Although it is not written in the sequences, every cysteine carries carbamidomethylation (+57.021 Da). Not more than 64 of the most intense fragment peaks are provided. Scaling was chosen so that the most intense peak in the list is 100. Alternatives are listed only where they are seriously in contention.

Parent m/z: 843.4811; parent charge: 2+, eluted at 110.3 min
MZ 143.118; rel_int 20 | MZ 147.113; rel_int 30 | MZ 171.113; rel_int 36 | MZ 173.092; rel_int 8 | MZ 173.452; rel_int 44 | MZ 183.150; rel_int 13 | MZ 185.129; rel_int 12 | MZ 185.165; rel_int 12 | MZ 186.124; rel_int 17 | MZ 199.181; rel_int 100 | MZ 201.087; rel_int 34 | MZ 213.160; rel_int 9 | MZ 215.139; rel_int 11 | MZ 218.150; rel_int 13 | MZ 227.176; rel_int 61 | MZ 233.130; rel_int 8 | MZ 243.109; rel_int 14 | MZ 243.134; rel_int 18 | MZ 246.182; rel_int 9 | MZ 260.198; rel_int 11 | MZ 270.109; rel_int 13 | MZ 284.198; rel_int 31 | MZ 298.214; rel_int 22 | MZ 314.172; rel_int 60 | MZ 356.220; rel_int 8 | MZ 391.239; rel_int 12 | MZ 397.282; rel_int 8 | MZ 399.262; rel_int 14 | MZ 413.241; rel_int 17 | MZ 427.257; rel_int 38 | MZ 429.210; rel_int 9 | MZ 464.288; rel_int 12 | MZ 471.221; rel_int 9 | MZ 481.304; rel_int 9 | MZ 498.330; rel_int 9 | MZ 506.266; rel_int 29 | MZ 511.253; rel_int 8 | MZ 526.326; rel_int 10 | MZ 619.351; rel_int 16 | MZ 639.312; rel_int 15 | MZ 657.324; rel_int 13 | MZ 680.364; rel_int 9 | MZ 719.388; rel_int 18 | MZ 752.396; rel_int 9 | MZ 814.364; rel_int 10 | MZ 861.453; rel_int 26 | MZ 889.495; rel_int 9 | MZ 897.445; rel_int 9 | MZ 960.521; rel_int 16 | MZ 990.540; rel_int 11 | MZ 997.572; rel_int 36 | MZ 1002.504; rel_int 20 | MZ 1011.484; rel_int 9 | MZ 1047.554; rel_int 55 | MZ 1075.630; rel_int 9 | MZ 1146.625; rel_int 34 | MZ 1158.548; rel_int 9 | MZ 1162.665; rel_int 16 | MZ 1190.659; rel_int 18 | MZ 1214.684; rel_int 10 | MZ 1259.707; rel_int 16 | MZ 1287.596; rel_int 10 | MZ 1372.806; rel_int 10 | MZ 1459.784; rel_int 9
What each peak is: 147.113: y1 +K; 260.198: y2 +L; 391.239: y3 +M; 506.266: y4 +D; 619.351: y5 +I; 861.453: y7 +NQ; 960.521: y8 +V; 1047.554: y9 +S; 1146.625: y10 +V; 1259.707: y11 +L; 1459.784: y13 +AE; 227.176: b2 +LI; 298.214: b3 +A; 427.257: b4 +E; 199.181: a2; 399.262: a4; 173.092: internal-AE-CO; 185.129: internal-IA; 185.165: internal-LV-CO; 201.087: internal-AE; 213.160: internal-LV; 215.139: internal-EL-CO; 243.109: internal-NQ; 243.134: internal-EL; 314.172: internal-IAE; 413.241: internal-AELV; 429.210: internal-SVNQ; 471.221: internal-NQID
Plausible peptides:
- LIAELVSVNQIDMLK, secure, 99%
Mods: none
Formula: C75H132N18O23S
Theoretical neutral mass: 1684.9433 Da
Precursor error: +2.6 ppm
Bond coverage: 12 of 14
Residues whose order the peaks leave open: N9-Q10

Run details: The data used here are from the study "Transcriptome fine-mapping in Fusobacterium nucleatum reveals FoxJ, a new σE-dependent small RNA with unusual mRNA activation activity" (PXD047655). The sample analysed here came from Fusobacterium nucleatum subsp. nucleatum ATCC 23726. Experimental condition: strain: ATCC 23726; material: cells; genome: NZ_CP028109.1. Protein cleavage by trypsin. Spectra were acquired by HCD fragmentation; the instrument was Orbitrap Fusion.